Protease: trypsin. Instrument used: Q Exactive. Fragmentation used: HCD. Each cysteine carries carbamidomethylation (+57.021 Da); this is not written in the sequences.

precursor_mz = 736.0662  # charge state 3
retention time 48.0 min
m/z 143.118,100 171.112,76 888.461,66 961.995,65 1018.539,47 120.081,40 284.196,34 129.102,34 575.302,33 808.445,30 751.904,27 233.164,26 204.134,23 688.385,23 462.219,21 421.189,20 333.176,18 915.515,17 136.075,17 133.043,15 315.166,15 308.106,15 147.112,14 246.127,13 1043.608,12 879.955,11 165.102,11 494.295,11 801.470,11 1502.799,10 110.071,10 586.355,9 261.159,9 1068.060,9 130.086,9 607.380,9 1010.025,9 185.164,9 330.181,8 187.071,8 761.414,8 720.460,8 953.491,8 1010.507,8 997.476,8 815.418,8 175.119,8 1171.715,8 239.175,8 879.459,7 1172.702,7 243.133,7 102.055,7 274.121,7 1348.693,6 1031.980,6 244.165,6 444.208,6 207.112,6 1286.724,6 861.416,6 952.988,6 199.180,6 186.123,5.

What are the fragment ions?
m/z 102.055: E immonium
m/z 120.081: F immonium
m/z 129.102: y1-H2O
m/z 130.086: y1-NH3
m/z 133.043: C(cam) immonium
m/z 143.118: a2
m/z 147.112: y1
m/z 171.112: b2
m/z 186.123: y2-H2O
m/z 187.071: int. EG
m/z 204.134: y2
m/z 233.164: int. LF-CO
m/z 243.133: int. LE
m/z 246.127: int. CL-CO
m/z 261.159: int. LF
m/z 274.121: int. CL
m/z 284.196: b3
m/z 308.106: int. FC
m/z 315.166: y3-H2O
m/z 333.176: y3
m/z 421.189: int. LFC
m/z 444.208: y4-H2O
m/z 462.219: y4
m/z 575.302: y5
m/z 586.355: y10++
m/z 688.385: y6
m/z 751.904: y13++
m/z 801.470: y7
m/z 808.445: y14++
m/z 879.459: y15-H2O++
m/z 879.955: y15-NH3++
m/z 888.461: y15++
m/z 915.515: y8
m/z 952.988: y16-H2O++
m/z 953.491: y16-NH3++
m/z 961.995: y16++
m/z 1010.025: y17-NH3++
m/z 1018.539: y17++
m/z 1043.608: y9
m/z 1286.724: y11
m/z 1502.799: y13

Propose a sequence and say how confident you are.
  AVLFCLSEDKKNIILEEGK (firm, 99%)

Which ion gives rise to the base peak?
That's a2 at m/z 143.118, in other words the first 2 residues (AV), charge 1+, minus CO.